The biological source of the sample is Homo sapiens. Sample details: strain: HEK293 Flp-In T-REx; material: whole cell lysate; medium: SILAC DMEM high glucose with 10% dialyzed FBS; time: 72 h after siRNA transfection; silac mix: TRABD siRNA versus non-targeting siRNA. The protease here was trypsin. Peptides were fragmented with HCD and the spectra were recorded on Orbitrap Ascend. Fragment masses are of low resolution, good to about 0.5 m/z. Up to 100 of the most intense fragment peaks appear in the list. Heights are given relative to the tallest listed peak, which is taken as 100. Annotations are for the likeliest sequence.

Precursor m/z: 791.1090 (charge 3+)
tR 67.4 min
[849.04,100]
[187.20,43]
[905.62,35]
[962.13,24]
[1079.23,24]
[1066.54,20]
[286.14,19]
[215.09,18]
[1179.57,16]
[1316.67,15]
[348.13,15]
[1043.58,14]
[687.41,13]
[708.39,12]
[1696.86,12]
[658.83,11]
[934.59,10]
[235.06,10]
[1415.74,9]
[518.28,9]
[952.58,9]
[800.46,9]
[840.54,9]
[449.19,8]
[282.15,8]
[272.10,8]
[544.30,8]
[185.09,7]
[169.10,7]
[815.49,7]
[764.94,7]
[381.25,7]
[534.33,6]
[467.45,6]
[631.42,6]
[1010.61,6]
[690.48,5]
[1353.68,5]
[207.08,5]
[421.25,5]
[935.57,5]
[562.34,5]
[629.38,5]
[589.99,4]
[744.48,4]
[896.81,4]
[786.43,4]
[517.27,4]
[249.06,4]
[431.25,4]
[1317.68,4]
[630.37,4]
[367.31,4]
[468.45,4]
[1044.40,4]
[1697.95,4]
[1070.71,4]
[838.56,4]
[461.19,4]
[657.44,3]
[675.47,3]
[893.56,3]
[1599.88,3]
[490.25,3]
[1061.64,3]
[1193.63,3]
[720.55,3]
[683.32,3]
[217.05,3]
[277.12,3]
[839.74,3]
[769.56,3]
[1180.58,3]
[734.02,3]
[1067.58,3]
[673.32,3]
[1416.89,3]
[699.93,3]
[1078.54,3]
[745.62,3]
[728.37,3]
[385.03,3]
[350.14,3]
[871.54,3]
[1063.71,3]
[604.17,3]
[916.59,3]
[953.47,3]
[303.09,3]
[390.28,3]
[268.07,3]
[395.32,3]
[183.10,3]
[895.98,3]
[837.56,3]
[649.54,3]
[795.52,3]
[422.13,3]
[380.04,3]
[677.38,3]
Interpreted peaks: 849.04 is y14++ | 187.20 is a2 | 905.62 is y15++ | 962.13 is y16++ | 1079.23 is y18++ | 1066.54 is y8 | 286.14 is b3 | 215.09 is b2 | 1179.57 is y9 | 1316.67 is y10 | 1043.58 is y17++ | 687.41 is y5 | 708.39 is y11++ | 1696.86 is y14 | 658.83 is y10++ | 1415.74 is y11 | 952.58 is y7 | 800.46 is y13++ | 449.19 is b4 | 544.30 is b5-H2O | 185.09 is y1 | 764.94 is y12++ | 421.25 is a4 | 562.34 is b5 | 744.48 is a7 | 431.25 is b4-H2O | 1317.68 is y10 13C | 1697.95 is y14 13C | 657.44 is b6-H2O | 675.47 is b6 | 1599.88 is y13 | 1180.58 is y9 13C | 1067.58 is y8 13C | 1416.89 is y11 13C | 953.47 is y7 13C
Best match: TLAYLLPAIVHINHQPYLER[+10.0083] [99%]
Mods: a heavy SILAC label on R20; Precursor mass error: -1.5 ppm; Explained intensity: 63%; Cleavages seen: 14 of 19; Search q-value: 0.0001; Precursor neutral mass: 2370.305 Da; Residues whose order the peaks leave open: T1-L2, H14-Q15, P16-E19